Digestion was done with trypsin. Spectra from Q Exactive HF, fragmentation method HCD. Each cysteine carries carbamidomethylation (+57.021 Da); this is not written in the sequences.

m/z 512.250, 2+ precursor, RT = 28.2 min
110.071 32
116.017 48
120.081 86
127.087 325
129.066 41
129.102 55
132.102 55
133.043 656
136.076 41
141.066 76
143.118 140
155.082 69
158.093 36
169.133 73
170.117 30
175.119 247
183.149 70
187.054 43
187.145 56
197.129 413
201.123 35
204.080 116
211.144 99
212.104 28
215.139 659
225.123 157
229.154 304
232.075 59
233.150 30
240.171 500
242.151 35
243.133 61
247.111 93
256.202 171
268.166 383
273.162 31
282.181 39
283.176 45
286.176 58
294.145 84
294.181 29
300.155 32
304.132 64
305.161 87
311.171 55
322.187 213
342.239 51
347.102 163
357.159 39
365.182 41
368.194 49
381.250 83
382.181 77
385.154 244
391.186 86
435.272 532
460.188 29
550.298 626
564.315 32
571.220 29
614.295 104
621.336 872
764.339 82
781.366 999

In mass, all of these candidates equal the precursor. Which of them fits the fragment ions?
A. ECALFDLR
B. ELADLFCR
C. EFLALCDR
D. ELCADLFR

Result: D, ELCADLFR. A count of matched b and y ions gives 2 for A, 4 for B, 1 for C and 9 for D.

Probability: 0.99
Peaks accounted for:
mz,ion
175.12,y(1)
322.19,y(2)
435.27,y(3)
550.30,y(4)
621.34,y(5)
311.17,y(5)^2+
781.37,y(6)
391.19,y(6)^2+
243.13,b(2)
158.09,y(1)-NH3
305.16,y(2)-NH3
764.34,y(6)-NH3
382.18,y(6)-H2O^2+
225.12,b(2)-H2O
385.15,b(3)-H2O
571.22,b(5)-H2O
215.14,a(2)
204.08,CA-CO internal
232.08,CA internal
300.16,ADL internal
347.10,CAD internal
460.19,LCAD internal
120.08,immonium F
133.04,immonium C(cam)